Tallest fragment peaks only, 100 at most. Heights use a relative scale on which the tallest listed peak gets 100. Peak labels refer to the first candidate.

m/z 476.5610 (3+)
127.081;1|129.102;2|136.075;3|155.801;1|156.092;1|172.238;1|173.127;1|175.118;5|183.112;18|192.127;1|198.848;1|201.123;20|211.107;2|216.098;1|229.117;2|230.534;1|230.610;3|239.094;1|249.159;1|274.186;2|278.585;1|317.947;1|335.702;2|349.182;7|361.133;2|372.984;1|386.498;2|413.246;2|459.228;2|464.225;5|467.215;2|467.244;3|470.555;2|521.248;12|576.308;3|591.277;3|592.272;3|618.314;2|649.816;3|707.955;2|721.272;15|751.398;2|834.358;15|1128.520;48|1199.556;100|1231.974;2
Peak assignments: 175.118 = y_1, 201.123 = a_2, 211.107 = b_2-H2O, 216.098 = int(QS), 229.117 = b_2, 230.610 = y_4-NH3++, 349.182 = y_3, 459.228 = y_4-H2O, 464.225 = y_8++, 470.555 = p-H2O+++, 521.248 = y_9++, 576.308 = y_5, 591.277 = y_11-H2O++, 649.816 = y_12++, 721.272 = b_7-H2O, 834.358 = b_8-H2O, 1128.520 = y_10, 1199.556 = y_11
Best hit: EVASNSELVQSSR with a sodium ion in place of a proton (+21.982 Da) (unlocalised) (0.90)
Organism: Homo sapiens

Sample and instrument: Biological source: Arabidopsis thaliana. Experimental condition: strain: Col-0; extract: anti-YFP co-immunoprecipitate. The digesting enzyme was trypsin. These spectra were measured on Q Exactive. Fragment peaks have been charge-reduced to 1+ wherever their charge could be determined.